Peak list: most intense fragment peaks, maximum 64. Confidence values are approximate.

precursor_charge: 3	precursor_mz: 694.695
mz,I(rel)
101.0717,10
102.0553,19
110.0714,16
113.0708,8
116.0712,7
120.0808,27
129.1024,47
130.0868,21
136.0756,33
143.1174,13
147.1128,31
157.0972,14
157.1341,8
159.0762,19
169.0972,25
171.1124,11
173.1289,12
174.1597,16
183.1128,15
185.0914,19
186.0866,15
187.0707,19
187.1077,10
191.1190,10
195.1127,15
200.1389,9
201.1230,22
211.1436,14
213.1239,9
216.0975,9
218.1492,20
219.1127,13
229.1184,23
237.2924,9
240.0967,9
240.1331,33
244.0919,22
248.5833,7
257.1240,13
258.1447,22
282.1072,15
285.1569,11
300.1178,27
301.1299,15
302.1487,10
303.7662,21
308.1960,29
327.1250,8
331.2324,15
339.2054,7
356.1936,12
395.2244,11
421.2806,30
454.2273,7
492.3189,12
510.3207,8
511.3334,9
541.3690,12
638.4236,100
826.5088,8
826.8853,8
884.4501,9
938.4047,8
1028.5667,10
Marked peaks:
- y1, 147.1128
- y2, 218.1492
- y3, 331.2324
- y5, 541.3690
- y6, 638.4236
- y8, 826.5088
- y10, 1028.5667
- b2, 187.1077
- b3, 258.1447
- y1-H2O, 129.1024
- y1-NH3, 130.0868
- y2-H2O, 200.1389
- y2-NH3, 201.1230
- b2-H2O, 169.0972
- b3-H2O, 240.1331
- b4-H2O, 339.2054
- b5-NH3, 454.2273
- int GTG, 216.0975
- int NAA, 257.1240
- int PSD-H2O, 282.1072
- int AVN, 285.1569
- int PSD, 300.1178
- int PPI, 308.1960
- int AVNA, 356.1936
- int PPII, 421.2806
- int PPIIA, 492.3189
- imm. E, 102.0553
Assignment: VSAVNAAGTGEPSDSTPPIIAK, 0.90
Formula: C89H148N24O33
Share of listed intensity explained: 54%
Backbone bonds with an ion: 9 of 21
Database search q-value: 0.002
Source protein: Bent, isoform F (bt, D1YSG0)
Organism: Drosophila melanogaster

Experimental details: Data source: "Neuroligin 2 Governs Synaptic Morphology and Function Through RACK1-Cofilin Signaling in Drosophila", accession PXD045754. Material from Drosophila melanogaster was analysed. Experimental condition: extract: affinity pull-down. The digestion used trypsin. MS/MS on Q Exactive, fragmentation by HCD.